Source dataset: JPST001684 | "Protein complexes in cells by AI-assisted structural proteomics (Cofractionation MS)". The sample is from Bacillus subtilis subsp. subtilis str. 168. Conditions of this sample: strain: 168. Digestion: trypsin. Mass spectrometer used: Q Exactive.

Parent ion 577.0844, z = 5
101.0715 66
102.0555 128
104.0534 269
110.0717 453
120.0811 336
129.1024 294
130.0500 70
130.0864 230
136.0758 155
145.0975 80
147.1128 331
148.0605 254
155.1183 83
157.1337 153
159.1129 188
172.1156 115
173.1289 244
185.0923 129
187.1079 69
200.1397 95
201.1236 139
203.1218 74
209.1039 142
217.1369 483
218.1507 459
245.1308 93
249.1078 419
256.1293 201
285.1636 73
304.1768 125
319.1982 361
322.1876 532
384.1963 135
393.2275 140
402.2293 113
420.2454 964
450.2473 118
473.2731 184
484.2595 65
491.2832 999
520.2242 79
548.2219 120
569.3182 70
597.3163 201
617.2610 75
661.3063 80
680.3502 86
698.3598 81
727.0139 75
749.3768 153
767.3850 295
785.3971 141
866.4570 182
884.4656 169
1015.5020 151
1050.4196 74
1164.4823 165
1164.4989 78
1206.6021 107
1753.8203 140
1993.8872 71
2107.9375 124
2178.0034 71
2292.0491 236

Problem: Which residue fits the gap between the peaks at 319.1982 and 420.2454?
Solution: The separation is 101.0472, consistent with threonine (T) at residue mass 101.0477.

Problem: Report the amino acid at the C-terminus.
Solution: That is lysine (K).

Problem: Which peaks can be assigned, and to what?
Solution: 147.1128 y1+; 218.1507 y2+; 319.1982 y3+; 420.2454 y4+; 491.2832 y5+; 1206.6021 y11+; 1753.8203 y16+; 322.1876 b3+; 393.2275 b4+; 450.2473 b5+; 597.3163 b6+; 698.3598 b7+; 785.3971 b8+; 884.4656 b9+; 1015.5020 b10+; 2178.0034 b20+; 2292.0491 b21+; 129.1024 y1-H2O+; 130.0864 y1-NH3+; 200.1397 y2-H2O+; 201.1236 y2-NH3+; 473.2731 y5-H2O+; 304.1768 b3-H2O+; 680.3502 b7-H2O+; 767.3850 b8-H2O+; 384.1963 b8-H2O++; 866.4570 b9-H2O+; 157.1337 a2+; 569.3182 a6+; 159.1129 internal-SV-CO; 187.1079 internal-SV; 209.1039 internal-HA; 217.1369 internal-MI-CO; 245.1308 internal-MI; 617.2610 internal-PFEEN; 102.0555 E immonium; 104.0534 M immonium; 110.0717 H immonium; 120.0811 F immonium

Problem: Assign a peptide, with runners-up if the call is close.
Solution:
1. AIHAGFTSVMIDASHHPFEENVATTAK (confidence 99%)

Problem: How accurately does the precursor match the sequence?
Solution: That is an error of -0.3 ppm, since the calculated m/z is 577.0846.

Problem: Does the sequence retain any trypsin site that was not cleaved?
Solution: Zero missed sites.

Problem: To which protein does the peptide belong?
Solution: Probable fructose-bisphosphate aldolase (fbaA, P13243), residues 96 to 122.

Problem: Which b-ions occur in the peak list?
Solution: b3, b4, b5, b6, b7, b8, b9, b10, b20 and b21.